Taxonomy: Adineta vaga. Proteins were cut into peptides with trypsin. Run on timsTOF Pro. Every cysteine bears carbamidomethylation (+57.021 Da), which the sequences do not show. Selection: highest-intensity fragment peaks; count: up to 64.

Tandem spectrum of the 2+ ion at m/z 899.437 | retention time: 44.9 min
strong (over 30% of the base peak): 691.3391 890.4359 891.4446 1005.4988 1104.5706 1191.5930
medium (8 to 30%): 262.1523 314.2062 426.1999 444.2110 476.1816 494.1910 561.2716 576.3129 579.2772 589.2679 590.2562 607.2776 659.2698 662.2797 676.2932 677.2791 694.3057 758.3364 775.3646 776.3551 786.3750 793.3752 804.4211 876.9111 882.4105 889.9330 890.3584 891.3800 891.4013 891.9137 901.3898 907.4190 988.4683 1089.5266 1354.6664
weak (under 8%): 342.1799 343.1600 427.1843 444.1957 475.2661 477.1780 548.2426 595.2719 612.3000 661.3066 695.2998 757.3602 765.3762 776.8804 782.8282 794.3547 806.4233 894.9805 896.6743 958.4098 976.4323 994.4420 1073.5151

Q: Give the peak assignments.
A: 262.1523 [y2], 475.2661 [y4], 576.3129 [y5], 691.3391 [y6], 804.4211 [y7], 1005.4988 [y9], 1104.5706 [y10], 1191.5930 [y11], 1354.6664 [y12], 343.1600 [b3], 444.2110 [b4], 607.2776 [b5], 694.3057 [b6], 793.3752 [b7], 907.4190 [b8], 994.4420 [b9], 988.4683 [y9-NH3], 426.1999 [b4-H2O], 427.1843 [b4-NH3], 589.2679 [b5-H2O], 676.2932 [b6-H2O], 677.2791 [b6-NH3], 775.3646 [b7-H2O], 776.3551 [b7-NH3], 976.4323 [b9-H2O], 1089.5266 [b10-H2O], 579.2772 [a5], 765.3762 [a7], 890.4359 [prec-H2O^2], 494.1910 [NDTY internal]

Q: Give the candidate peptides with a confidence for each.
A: LNDTYSVNSIDTNVSR (99%)

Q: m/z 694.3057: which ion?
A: m/z 694.3057 is b6: the first 6 residues (LNDTYS), charge 1+.

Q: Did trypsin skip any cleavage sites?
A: None.

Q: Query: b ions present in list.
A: b3, b4, b5, b6, b7, b8 and b9.